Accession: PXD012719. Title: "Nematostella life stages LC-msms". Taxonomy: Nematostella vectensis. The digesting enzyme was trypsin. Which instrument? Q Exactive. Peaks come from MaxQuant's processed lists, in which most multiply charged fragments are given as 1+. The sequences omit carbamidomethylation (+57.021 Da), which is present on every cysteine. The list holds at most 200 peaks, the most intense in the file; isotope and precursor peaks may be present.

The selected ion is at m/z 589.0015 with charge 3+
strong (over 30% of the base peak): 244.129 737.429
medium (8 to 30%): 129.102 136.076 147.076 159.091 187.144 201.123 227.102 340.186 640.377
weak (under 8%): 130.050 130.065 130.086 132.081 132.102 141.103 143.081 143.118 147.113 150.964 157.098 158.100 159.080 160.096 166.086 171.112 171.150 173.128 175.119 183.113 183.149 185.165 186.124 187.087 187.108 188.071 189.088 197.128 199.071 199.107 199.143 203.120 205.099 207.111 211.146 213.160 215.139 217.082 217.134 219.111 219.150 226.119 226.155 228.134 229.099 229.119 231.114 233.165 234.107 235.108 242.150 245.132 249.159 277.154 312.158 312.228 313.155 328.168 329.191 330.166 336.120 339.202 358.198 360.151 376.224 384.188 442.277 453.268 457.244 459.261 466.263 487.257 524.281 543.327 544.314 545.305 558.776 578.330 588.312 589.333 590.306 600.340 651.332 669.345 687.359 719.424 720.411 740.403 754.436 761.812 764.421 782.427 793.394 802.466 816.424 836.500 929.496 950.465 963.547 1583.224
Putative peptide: LSELPEIFVPPTIGPR (confidence 0.99)
Mods: none
Formula: C83H133N19O23
Mass error: +0.3 ppm
Explained intensity: 41%
Backbone bonds with an ion: 11 of 15
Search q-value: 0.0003
Protein match: Dynactin subunit 1 (NEMVEDRAFT_v1g81224, A7RGS4)
Protein positions: 1047-1062
Organism: Nematostella vectensis
Residues the ladder does not order: L1-S2, L4-E6, G14-P15
Annotation:
173.128: a2
175.119: y1
183.113: b2-H2O
201.123: b2
312.158: b3-H2O
329.191: y3
330.166: b3
340.186: int ELP
442.277: y4
453.268: int LPEI
466.263: int PPTIG
487.257: int PEIF
543.327: y5
640.377: y6
651.332: b6-H2O
669.345: b6
719.424: y7-H2O
720.411: y7-NH3
737.429: y7
754.436: a7
764.421: b7-H2O
782.427: b7
836.500: y8
929.496: b8